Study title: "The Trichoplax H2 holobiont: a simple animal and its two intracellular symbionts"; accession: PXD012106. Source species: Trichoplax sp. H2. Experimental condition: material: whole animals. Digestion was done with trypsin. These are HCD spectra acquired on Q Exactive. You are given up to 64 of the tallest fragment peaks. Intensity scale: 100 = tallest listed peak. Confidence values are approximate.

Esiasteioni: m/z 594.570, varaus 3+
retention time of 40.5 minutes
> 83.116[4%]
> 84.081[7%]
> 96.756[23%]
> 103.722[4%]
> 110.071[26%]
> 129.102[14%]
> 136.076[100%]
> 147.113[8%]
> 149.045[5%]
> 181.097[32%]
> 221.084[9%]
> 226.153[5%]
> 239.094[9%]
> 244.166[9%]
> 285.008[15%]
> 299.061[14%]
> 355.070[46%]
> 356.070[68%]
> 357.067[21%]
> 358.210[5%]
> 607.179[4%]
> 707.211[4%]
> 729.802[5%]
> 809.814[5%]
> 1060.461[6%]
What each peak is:
  147.11 y1 +K
  244.17 y2 +P
  358.21 y3 +N
  1060.46 y9
  729.80 y12²⁺ +C[Carbamidomethyl]TH
  809.81 y13²⁺ +C[Carbamidomethyl]
  129.10 y1-H2O
  226.15 y2-H2O
  84.08 imm K-NH3
  110.07 imm H
  136.08 imm Y
Rank 1: YC[Carbamidomethyl]C[Carbamidomethyl]THGSC[Carbamidomethyl]NFHNPK 0.90
Modifications: carbamidomethylation on C2, carbamidomethylation on C3 and carbamidomethylation on C8; Molecular formula: C73H104N24O23S3; Theoretical neutral mass: 1780.6868 Da; Explained intensity: 42%; Backbone bonds with an ion: 6 of 13; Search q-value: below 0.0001; Protein match: Carboxypeptidase (TRIADDRAFT_64355, B3SBA1); Neutral mass: 1780.688 Da